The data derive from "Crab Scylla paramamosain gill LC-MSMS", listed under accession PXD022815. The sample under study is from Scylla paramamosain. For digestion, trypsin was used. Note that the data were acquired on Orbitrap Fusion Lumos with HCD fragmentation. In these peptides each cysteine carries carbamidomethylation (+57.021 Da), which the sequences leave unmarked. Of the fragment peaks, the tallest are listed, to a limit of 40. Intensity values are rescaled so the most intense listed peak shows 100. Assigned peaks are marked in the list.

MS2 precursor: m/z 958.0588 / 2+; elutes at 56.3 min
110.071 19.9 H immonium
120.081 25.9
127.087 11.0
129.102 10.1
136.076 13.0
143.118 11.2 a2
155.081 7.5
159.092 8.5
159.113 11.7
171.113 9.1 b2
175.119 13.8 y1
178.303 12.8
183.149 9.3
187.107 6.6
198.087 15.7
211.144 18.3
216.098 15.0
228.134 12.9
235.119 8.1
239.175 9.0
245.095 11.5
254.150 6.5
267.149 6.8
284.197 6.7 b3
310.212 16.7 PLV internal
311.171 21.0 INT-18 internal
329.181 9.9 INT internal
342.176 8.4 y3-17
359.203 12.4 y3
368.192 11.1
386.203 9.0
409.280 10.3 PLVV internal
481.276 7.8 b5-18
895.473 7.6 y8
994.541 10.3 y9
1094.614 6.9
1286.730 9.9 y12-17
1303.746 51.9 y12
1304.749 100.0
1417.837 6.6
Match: GIINTIPLVVLTGQHPSR [90%]
PTMs: none
Calculated monoisotopic mass: 1914.1051 Da
Precursor error: -1.1 ppm
Cleavages seen: 7 of 17
Precursor neutral mass: 1914.103 Da
Order not fixed by the main ion series: G1-I2, N4-I6, P7-V9, L11-H15, P16-S17